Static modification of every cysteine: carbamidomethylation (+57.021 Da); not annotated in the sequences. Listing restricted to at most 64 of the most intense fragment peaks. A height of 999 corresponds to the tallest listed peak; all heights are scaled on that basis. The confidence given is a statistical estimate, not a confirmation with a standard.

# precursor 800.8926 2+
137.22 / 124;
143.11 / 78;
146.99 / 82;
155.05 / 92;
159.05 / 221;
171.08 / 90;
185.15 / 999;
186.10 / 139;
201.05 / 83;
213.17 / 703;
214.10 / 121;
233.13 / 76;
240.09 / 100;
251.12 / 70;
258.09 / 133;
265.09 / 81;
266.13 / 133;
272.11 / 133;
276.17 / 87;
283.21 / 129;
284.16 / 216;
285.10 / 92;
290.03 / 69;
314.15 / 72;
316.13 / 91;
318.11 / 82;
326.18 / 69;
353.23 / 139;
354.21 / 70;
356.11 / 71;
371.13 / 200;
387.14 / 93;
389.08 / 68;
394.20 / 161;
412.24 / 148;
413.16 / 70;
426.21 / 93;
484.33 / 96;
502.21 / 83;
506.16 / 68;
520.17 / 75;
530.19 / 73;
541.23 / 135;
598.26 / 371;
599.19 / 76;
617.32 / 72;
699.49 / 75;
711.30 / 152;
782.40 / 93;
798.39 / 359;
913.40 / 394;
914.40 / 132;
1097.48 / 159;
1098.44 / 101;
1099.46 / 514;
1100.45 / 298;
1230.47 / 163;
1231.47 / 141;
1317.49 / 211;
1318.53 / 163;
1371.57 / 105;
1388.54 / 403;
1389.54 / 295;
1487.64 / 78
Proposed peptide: IVASMWDSLGEEQK[+8.0142]
Conf.: 0.99
Modified residues: a heavy SILAC label on K14
Formula: C63[13C]6H109N15[15N]2O24S
Monoisotopic mass: 1599.7694 Da
Precursor mass error: +0.8 ppm
Share of listed intensity explained: 70%
Order not shown by the fragments: none
Ion assignments: 155.05 -> y1 | 159.05 -> W immonium | 185.15 -> a2 | 213.17 -> b2 | 265.09 -> y2-H2O | 266.13 -> b3-H2O or y2-NH3 | 283.21 -> y2 | 284.16 -> b3 | 353.23 -> b4-H2O | 371.13 -> b4 | 394.20 -> y3-H2O | 412.24 -> y3 | 484.33 -> b5-H2O | 502.21 -> b5 | 541.23 -> y4 | 598.26 -> y5 | 599.19 -> y5 isotope | 711.30 -> y6 | 798.39 -> y7 | 913.40 -> y8 | 914.40 -> y8 isotope | 1099.46 -> y9 | 1100.45 -> y9 isotope | 1230.47 -> y10 | 1231.47 -> y10 isotope | 1317.49 -> y11 | 1371.57 -> y12-NH3 | 1388.54 -> y12 | 1389.54 -> y12 isotope | 1487.64 -> y13

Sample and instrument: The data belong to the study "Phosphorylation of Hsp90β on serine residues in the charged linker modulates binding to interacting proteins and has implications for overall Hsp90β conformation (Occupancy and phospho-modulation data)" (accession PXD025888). The sample under study is from Homo sapiens. Instrument | Orbitrap Fusion. Fragments were measured at unit resolution, so match them within 0.5 m/z.